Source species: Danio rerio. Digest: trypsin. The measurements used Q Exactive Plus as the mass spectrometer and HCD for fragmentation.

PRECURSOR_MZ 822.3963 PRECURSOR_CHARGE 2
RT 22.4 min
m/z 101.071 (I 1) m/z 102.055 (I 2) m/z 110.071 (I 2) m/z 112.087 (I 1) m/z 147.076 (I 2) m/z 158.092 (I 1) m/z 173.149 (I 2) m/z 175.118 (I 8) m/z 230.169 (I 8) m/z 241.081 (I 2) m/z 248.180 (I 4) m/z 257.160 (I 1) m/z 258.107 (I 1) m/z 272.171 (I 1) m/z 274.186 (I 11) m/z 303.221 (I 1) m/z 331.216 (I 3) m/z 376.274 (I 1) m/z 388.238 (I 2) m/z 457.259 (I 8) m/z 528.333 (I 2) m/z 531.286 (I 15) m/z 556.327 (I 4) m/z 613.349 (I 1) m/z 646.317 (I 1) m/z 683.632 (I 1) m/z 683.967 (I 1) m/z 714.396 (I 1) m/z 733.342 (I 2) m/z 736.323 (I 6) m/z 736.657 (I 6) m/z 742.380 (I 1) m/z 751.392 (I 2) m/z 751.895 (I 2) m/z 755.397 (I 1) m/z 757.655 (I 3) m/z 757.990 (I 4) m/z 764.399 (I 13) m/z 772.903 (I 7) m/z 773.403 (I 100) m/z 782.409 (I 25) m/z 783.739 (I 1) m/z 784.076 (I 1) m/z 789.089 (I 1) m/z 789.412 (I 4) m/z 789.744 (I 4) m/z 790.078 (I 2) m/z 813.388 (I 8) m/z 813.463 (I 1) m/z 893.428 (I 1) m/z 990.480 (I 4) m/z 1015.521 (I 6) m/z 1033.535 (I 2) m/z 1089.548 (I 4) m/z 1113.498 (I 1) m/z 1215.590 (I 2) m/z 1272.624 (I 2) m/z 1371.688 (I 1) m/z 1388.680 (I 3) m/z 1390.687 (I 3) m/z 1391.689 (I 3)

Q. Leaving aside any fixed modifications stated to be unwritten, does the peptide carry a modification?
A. Yes - a TMT 6/10/11-plex tag on the N-terminus and phosphorylation on S3.

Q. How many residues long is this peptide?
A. 13 residues.

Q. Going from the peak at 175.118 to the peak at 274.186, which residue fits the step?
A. Spacing 99.068 -> valine (V), residue mass 99.068.

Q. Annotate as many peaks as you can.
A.
y1: 175.118
y2: 274.186
y4: 531.286
y5: 646.317
y6: 733.342
y9: 990.480
y10: 1089.548
b1: 331.216
b2: 388.238
b9: 1113.498
y1-NH3: 158.092
y2-NH3: 257.160
y12-H3PO4: 1215.590
b3-H3PO4: 457.259
b4-H3PO4: 556.327
b5-H3PO4: 613.349
b6-H3PO4: 714.396
b7-H3PO4: 813.463
b7-H2O: 893.428
b9-H3PO4: 1015.521
b11-H3PO4: 1272.624
b12-H3PO4: 1371.688
a1: 303.221
precursor-H3PO4 2+: 773.403
precursor-H2O 2+: 813.388
int QE: 258.107
Q immonium: 101.071
E immonium: 102.055
R-NH3 immonium: 112.087
whole tag: 230.169

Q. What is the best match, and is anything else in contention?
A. (+229.16)-TGS(+79.97)VGTVSDQEVR (almost certain)